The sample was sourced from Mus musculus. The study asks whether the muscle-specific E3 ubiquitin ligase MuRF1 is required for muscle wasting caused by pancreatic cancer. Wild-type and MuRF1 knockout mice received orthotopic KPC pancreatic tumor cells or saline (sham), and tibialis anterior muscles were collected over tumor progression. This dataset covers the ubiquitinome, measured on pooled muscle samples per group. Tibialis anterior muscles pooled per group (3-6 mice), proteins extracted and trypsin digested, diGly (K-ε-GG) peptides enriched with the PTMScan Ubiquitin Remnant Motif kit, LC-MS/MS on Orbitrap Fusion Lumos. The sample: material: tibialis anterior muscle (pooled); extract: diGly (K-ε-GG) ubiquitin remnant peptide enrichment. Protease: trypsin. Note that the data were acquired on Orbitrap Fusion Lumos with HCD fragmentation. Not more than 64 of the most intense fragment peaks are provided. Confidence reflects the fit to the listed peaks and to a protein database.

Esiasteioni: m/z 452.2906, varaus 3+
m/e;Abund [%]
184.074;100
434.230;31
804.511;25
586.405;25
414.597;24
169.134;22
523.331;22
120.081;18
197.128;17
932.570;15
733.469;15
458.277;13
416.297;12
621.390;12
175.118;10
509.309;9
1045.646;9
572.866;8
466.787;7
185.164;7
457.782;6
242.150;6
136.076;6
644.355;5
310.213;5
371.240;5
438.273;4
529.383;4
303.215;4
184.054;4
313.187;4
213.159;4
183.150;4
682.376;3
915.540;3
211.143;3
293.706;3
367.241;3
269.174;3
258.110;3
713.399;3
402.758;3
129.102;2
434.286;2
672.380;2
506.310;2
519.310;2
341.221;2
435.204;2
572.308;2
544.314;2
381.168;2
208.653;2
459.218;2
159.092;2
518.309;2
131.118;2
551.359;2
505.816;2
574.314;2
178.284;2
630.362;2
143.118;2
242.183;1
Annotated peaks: imm(F) 120.081, internal PV-28 169.134, y1 175.118, a2 183.150, internal VI-28 185.164, internal PV 197.128, y3^2+ 208.653, b2 211.143, internal VI 213.159, internal IQ 242.150, y5^2+ 293.706, y2 303.215, b3 310.213, internal IQA 313.187, internal VIQ 341.221, y6^2+ 367.241, y7^2+ 402.758, y11^3+ 414.597, y3 416.297, internal PVIQ 438.273, y8-17^2+ 458.277, y8^2+ 466.787, internal PVIQA 509.309, y9^2+ 523.331, y4 529.383, b5 551.359, y10^2+ 572.866, y5 586.405, y11^2+ 621.390, y6 733.469, y7 804.511, y8-17 915.540, y8 932.570, y9 1045.646
Suggested sequence: IPVIQAFGILKR [firm, 99%]
Modifications: none
Formula: C65H111N17O14
Monoisotopic mass: 1353.8496 Da
Precursor error: +0.2 ppm
Backbone bonds with an ion: 11 of 11
Protein match: Fumarate hydratase, mitochondrial (Fh, P97807)
Protein positions: 87-98
Residues whose order the peaks leave open: none